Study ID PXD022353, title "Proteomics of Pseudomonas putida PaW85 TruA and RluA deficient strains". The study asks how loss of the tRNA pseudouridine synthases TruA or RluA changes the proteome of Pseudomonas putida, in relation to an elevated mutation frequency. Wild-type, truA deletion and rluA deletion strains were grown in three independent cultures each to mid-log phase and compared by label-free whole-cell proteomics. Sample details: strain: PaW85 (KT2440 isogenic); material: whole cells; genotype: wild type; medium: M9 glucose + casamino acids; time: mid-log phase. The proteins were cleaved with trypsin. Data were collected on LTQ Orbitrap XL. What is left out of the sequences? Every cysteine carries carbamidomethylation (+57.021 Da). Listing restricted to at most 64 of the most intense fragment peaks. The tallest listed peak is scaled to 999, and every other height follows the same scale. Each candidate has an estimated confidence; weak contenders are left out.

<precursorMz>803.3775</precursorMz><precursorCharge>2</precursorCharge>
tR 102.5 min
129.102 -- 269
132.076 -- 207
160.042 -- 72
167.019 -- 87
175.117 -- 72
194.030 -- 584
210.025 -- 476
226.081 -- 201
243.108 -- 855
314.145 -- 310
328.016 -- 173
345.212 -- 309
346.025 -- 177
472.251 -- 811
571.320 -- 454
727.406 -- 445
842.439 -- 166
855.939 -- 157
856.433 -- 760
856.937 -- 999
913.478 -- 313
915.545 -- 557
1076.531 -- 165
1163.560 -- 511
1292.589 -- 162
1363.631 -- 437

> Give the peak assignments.
y(1) = 175.117; y(4) = 472.251; y(5) = 571.320; y(7) = 727.406; y(8) = 842.439; y(9) = 913.478; y(10) = 1076.531; y(11) = 1163.560; y(12) = 1292.589; y(13) = 1363.631; b(2) = 243.108; b(3) = 314.145; b(2)-NH3 = 226.081

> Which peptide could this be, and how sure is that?
NQAESYAN[+0.9840]GVVPEAR
Match confidence: 99%

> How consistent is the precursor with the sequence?
The error is -1.6 ppm, given a calculated m/z of 803.3788.

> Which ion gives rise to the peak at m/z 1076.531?
The annotation at m/z 1076.531 is y(10), which stands for the last 10 residues (YANGVVPEAR), charge 1+.